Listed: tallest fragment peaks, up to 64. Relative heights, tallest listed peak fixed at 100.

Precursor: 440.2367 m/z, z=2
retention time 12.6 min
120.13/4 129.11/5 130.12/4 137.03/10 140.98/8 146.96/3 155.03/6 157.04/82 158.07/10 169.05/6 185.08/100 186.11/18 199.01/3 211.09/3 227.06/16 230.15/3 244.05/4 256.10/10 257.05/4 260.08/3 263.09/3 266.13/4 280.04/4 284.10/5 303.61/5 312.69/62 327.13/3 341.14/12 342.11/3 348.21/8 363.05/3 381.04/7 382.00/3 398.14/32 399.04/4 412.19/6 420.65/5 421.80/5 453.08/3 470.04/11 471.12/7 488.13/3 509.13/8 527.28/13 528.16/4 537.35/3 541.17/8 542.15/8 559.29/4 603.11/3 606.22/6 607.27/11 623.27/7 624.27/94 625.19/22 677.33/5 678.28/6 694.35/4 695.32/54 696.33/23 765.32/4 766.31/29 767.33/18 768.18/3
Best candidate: AIANEPEK[Label:13C(6)15N(2)] [secure, 98%]
Chemical formula: C31[13C]6H62N8[15N]2O14
Precursor error: -0.1 ppm
Matched intensity: 60%
Bond coverage: 4 of 7
Source protein: DNA mismatch repair protein MSH2 (MSH2, P25847)
Residues: 943-950
Taxon: Saccharomyces cerevisiae
Order taken from the database: A1-I2, N4-P6
Annotated peaks: y1-H2O = 137.03; y1 = 155.03; a2 = 157.04; b2 = 185.08; b3 = 256.10; y2-H2O = 266.13; y2 = 284.10; y5 2+ = 312.69; y5-H2O = 606.22; y5-NH3 = 607.27; y5 = 624.27; y5 M+1 = 625.19; y6-H2O = 677.33; y6-NH3 = 678.28; y6 = 695.32; y6 M+1 = 696.33

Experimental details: The sample originates from Saccharomyces cerevisiae. Sample conditions: material: chromatin fraction. The protease used was trypsin. Acquisition details: instrument Orbitrap Fusion, fragmentation HCD. Fragment tolerance: 0.5 m/z.